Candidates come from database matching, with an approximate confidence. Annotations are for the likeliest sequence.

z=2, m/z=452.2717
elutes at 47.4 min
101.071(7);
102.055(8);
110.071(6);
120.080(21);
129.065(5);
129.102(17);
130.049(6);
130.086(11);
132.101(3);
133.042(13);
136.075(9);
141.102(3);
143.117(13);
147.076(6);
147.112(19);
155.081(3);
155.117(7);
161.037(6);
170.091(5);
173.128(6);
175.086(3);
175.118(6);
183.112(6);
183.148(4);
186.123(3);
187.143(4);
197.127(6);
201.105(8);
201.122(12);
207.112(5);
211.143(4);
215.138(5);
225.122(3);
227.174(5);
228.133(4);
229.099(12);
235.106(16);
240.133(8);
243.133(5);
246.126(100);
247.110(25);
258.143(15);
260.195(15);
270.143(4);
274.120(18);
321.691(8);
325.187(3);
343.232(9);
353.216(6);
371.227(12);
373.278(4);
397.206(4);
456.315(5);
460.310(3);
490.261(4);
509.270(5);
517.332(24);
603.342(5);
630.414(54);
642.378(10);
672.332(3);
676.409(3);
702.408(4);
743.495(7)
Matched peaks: 147.112 -> y1 +K | 260.195 -> y2 +L | 373.278 -> y3 +L | 460.310 -> y4 +S | 517.332 -> y5 +G | 630.414 -> y6 +I | 743.495 -> y7 +I | 274.120 -> b2 +C[Carbamidomethyl]I | 129.102 -> y1-H2O | 130.086 -> y1-NH3 | 133.042 -> a1 | 246.126 -> a2 | 173.128 -> int(SL-CO) | 183.112 -> int(SL-H2O) | 201.122 -> int(SL) | 227.174 -> int(II) | 240.133 -> int(IGS-H2O) | 258.143 -> int(IGS) | 371.227 -> int(IIGS)
Ranking:
1. C[Carbamidomethyl]IIGSLLK (confidence 99%)
PTMs: carbamidomethylation on C1
Molecular formula: C40H74N10O11S
Precursor mass error: +3.2 ppm
Explained intensity: 54%
Observed mass: 902.529 Da
Order not shown by the fragments: none

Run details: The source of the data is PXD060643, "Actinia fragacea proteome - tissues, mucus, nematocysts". Organism(s): Actinia fragacea. Sample conditions: extract: SDT buffer protein extract, trypsin digest. The peptides come from proteins digested with trypsin. Acquisition instrument: Q Exactive HF.